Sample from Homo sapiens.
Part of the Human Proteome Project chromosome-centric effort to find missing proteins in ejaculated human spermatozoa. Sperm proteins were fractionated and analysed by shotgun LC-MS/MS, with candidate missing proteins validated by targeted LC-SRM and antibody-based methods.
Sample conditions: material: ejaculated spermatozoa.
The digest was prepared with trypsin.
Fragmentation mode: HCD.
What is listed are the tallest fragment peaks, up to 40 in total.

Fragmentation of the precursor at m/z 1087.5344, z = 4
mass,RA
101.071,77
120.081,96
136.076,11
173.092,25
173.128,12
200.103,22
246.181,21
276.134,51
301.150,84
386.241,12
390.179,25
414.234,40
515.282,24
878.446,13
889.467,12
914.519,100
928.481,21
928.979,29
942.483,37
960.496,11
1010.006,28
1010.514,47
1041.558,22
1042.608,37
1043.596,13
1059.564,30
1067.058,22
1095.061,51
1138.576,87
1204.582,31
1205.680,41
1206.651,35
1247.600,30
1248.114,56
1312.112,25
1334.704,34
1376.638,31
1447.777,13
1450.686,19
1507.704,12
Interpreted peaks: 246.181 [y2 +VK], 914.519 [y8], 1042.608 [y9 +K], 1205.680 [y10 +Y], 1447.777 [y12 +LE], 928.481 [y15²⁺ +TC(cam)F], 1010.006 [y16²⁺ +Y], 1095.061 [y18²⁺ +GI], 1138.576 [y19²⁺ +S], 1247.600 [y21²⁺ +SM], 1312.112 [y22²⁺ +E], 1376.638 [y23²⁺ +E], 173.092 [b2 +TA], 301.150 [b3 +Q], 414.234 [b4 +I], 515.282 [b5 +T], 960.496 [b10], 1059.564 [b11 +V], 1206.651 [b12 +F], 1334.704 [b13 +Q], 942.483 [b10-H2O], 1041.558 [b11-H2O], 386.241 [a4], 200.103 [internal AQ], 276.134 [internal FQ], 390.179 [internal FQN], 101.071 [imm(Q)], 120.081 [imm(F)], 136.076 [imm(Y)], 928.979 [y15²⁺ isotope], 1010.514 [y16²⁺ isotope]
Call: TAQITSTGSLVFQNFEESMSGIYTC(cam)FLEYKPTVEEIVK - 99%
Mods: carbamidomethylation on C25 | Error: +1.6 ppm | Backbone bonds with an ion: 20 of 37